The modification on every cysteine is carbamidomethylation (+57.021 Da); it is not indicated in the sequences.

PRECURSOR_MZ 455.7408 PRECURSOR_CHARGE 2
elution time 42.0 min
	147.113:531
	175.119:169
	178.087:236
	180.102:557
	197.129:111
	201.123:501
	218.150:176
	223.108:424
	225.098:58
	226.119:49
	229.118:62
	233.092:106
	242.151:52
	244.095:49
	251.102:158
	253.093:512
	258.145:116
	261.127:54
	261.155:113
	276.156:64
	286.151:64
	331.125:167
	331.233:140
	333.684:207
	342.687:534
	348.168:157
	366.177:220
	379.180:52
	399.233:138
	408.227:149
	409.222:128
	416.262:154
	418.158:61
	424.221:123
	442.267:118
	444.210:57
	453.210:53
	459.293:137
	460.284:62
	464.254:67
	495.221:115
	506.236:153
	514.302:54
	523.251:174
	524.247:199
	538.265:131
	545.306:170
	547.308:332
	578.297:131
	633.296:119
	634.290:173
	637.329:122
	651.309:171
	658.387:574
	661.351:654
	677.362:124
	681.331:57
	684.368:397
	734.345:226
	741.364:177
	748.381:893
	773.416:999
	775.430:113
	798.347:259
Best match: HDIELQR, almost certain
Molecular formula: C38H63N13O13; Calculated mass: 909.4668 Da; Share of listed intensity explained: 25%; Bond coverage: 5 of 6; Measured neutral mass: 909.467 Da; Stretches of unproven order: L5-Q6
Peak labels:
175.119: y1
225.098: a2
253.093: b2
286.151: y2-NH3
348.168: b3-H2O
366.177: b3
399.233: y3-NH3
416.262: y3
495.221: b4
545.306: y4
658.387: y5
773.416: y6

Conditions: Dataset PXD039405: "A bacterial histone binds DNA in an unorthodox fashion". Sample details: organism: Bdellovibrio bacteriovorus; material: cells; extract: whole cell extract; method: Q Exactive, HCD, 120 min gradient. The protein sample was treated with trypsin for digestion. How were the ions fragmented? By HCD.